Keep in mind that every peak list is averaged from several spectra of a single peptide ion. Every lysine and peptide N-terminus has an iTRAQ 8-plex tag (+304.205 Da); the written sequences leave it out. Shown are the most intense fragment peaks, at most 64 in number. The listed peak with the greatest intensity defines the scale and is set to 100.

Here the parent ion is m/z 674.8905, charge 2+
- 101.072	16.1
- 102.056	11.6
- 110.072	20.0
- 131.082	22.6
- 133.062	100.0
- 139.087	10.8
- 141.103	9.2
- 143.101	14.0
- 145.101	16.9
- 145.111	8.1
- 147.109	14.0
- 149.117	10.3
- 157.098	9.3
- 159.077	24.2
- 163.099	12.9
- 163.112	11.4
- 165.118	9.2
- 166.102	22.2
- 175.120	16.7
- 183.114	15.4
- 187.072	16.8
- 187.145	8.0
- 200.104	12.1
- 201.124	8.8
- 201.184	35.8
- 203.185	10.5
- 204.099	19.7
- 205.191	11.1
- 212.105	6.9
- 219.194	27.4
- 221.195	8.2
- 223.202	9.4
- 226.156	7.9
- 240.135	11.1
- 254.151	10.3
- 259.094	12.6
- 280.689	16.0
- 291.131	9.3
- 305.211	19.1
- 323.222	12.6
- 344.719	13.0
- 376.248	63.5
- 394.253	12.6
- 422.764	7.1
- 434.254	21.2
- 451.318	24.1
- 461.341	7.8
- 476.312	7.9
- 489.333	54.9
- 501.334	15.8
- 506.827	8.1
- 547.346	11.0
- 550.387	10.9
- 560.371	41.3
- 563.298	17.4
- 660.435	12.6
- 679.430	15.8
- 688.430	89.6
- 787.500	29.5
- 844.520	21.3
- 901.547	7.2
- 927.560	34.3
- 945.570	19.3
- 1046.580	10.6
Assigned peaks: 101.072 Imm-Q; 131.082 int(GT-CO); 133.062 y1+; 157.098 int(VG); 159.077 int(GT); 183.114 int(IS-H2O); 187.072 y2-NH3+; 200.104 int(AQ); 201.124 int(IS); 204.099 y2+; 291.131 y3+; 305.211 whole tag; 376.248 b1+; 461.341 a2+; 489.333 b2+; 560.371 b3+; 660.435 a4+; 688.430 b4+; 787.500 b5+; 844.520 b6+; 927.560 b7-H2O+; 945.570 b7+
Likeliest peptide: AIAQVGTISAN 0.99
PTMs: only the fixed ones; Formula: C51[13C]7H101N16[15N]O19; Theoretical neutral mass: 1347.7665 Da; Intensity explained: 54%; Bonds covered: 10 of 10

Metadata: Sampled organism(s): Escherichia coli. Spectra were acquired by HCD fragmentation.